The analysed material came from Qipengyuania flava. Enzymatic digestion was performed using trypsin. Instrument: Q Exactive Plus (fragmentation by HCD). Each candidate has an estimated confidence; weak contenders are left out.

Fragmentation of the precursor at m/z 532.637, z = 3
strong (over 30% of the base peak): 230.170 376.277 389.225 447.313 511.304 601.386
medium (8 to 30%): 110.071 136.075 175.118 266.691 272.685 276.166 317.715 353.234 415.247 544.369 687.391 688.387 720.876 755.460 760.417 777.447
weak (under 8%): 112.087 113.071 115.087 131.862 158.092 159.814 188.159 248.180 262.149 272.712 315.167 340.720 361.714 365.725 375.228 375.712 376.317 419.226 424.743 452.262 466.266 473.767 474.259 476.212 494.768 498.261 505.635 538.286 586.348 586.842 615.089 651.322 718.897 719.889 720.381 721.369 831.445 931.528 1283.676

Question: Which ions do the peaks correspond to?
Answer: 376.277 [y1 +K[TMT6plex]], 447.313 [y2 +A], 544.369 [y3 +P], 272.685 [y3^2], 601.386 [y4 +G], 777.447 [b4], 389.225 [b4^2], 424.743 [b5^2 +A], 498.261 [b6^2 +M[Oxidation]], 755.460 [y6-CH4SO], 760.417 [b4-NH3], 831.445 [b5-NH3], 511.304 [precursor-CH4SO^3], 112.087 [imm R-NH3], 136.075 [imm Y], 230.170 [intact tag]

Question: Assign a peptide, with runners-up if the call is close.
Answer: {"[TMT6plex]-RLYDAM[Oxidation]GPAK[TMT6plex]": "99%"}

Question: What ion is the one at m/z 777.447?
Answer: At m/z 777.447 the ion is b4, which denotes the first 4 residues (RLYD), charge 1+.

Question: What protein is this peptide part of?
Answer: Adenosine kinase (D0Y83_03240, A0A5P6N8T0), residues 47 to 56; it is shared, with other genes numbering 1.

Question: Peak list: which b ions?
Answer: b4, b5 and b6.

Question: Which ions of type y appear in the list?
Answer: y1, y2, y3 and y4.